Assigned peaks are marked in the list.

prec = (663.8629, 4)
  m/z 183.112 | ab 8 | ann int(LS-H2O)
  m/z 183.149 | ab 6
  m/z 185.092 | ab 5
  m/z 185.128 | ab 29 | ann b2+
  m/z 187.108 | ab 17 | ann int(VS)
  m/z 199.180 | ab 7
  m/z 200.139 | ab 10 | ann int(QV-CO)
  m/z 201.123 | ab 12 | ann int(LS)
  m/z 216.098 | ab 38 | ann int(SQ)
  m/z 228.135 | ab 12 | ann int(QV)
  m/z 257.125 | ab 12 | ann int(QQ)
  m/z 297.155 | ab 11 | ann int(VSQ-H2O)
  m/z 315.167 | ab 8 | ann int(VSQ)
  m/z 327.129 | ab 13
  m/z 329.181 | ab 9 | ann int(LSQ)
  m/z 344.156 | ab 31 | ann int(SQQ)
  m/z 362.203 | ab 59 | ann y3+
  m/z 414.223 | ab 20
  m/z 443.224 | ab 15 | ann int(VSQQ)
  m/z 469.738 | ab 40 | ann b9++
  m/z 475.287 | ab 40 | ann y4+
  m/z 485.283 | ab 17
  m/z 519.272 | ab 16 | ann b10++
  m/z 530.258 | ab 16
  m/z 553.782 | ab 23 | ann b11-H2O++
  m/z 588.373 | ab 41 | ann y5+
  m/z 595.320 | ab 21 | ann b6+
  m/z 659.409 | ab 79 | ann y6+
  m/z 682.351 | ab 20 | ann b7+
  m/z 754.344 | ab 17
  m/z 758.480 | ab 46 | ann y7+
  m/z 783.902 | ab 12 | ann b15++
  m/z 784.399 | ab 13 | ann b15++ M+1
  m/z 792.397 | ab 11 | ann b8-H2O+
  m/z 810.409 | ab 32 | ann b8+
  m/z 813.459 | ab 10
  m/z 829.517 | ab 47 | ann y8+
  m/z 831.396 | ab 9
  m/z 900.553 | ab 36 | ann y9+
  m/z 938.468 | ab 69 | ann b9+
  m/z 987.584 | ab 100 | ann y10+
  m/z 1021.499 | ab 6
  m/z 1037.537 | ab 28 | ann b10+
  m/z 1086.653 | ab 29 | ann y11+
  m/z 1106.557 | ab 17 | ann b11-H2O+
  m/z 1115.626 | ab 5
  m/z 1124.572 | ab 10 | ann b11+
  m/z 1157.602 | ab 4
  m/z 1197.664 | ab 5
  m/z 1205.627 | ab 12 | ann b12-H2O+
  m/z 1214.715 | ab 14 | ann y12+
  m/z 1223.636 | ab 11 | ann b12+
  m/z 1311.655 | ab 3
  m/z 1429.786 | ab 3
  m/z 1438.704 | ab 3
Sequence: ALSSHVSQQVSVSQQVSAAVALLSQK
How sure: very high, 99%
PTMs: none | Molecular formula: C113H194N34O39 | Precursor mass error: -0.7 ppm | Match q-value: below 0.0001 | Protein: Sal-like protein 4 (Sall4, Q8BX22) | Location: 254-279

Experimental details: Derived from Mus musculus. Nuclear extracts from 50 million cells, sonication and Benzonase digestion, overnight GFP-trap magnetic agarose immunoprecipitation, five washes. Protease: trypsin. Acquisition details: instrument Q Exactive HF-X, fragmentation HCD.